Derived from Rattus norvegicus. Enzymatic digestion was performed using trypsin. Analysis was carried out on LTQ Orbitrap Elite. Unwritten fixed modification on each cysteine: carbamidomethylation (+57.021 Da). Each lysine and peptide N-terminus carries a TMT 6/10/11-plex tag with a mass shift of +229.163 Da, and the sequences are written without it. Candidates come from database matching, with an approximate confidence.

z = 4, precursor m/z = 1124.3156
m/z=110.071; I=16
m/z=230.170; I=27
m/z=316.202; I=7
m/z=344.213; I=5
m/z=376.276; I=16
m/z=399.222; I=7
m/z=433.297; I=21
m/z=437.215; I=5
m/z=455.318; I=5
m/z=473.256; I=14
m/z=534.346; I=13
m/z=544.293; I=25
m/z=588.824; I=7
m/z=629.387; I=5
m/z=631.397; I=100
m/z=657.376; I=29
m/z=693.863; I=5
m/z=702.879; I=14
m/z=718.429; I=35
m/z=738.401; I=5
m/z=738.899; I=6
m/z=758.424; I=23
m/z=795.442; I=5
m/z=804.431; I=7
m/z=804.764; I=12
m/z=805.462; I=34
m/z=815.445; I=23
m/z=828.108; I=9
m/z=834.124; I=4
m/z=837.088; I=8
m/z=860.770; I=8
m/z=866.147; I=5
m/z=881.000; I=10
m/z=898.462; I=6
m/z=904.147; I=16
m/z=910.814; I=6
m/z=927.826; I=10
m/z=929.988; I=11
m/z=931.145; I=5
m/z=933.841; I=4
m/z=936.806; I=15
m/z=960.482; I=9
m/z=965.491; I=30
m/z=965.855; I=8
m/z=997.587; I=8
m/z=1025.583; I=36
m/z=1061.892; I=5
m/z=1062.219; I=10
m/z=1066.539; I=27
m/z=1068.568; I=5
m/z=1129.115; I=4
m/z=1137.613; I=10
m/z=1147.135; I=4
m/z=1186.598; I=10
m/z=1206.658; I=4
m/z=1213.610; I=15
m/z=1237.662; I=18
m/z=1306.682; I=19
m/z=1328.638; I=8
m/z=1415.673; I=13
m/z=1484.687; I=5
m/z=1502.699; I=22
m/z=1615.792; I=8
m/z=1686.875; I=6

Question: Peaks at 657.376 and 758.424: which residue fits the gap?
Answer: The distance between the peaks is 101.048, which fits the residue mass of threonine (T), 101.048.

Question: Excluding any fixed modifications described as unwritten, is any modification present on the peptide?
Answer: Yes. Present: phosphorylation on S11.

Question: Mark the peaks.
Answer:
| m/z | ion |
|---|---|
| 376.276 | y(1) +K |
| 433.297 | y(2) +G |
| 534.346 | y(3) +T |
| 631.397 | y(4) +P |
| 316.202 | y(4)(2+) |
| 718.429 | y(5) +S |
| 805.462 | y(6) +S |
| 965.491 | y(7) +C |
| 1066.539 | y(8) +T |
| 1213.610 | y(9) +F |
| 1328.638 | y(10) +D |
| 1415.673 | y(11) +S |
| 1502.699 | y(12) +S |
| 1615.792 | y(13) +L |
| 344.213 | b(1) +N |
| 473.256 | b(2) +E |
| 544.293 | b(3) +A |
| 657.376 | b(4) +I |
| 758.424 | b(5) +T |
| 815.445 | b(6) +G |
| 1025.583 | b(8) +PL |
| 1237.662 | b(10) +PD |
| 929.988 | b(13)(2+) +S[+79.9663]PK |
| 1186.598 | b(18)(2+) |
| 837.088 | b(19)(3+) +H |
| 860.770 | b(20)(3+) +A |
| 898.462 | b(21)(3+) +I |
| 936.806 | b(22)(3+) +D |
| 960.482 | b(23)(3+) +A |
| 1306.682 | b(11)-H3PO4 |
| 1484.687 | b(12)-NH3 |
| 881.000 | b(13)-H3PO4(2+) |
| 1137.613 | b(18)-H3PO4(2+) |
| 997.587 | a(8) |
| 437.215 | int. IDHA |
| 455.318 | int. PK |
| 110.071 | imm(H) |
| 230.170 | tag ion |

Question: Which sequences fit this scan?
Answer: NEAITGPLPDS[+79.9663]PKPMGIDHAIDALSSDFTCSSPTGK
Assignment confidence: 99%

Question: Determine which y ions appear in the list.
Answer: y1, y2, y3, y4, y5, y6, y7, y8, y9, y10, y11, y12 and y13.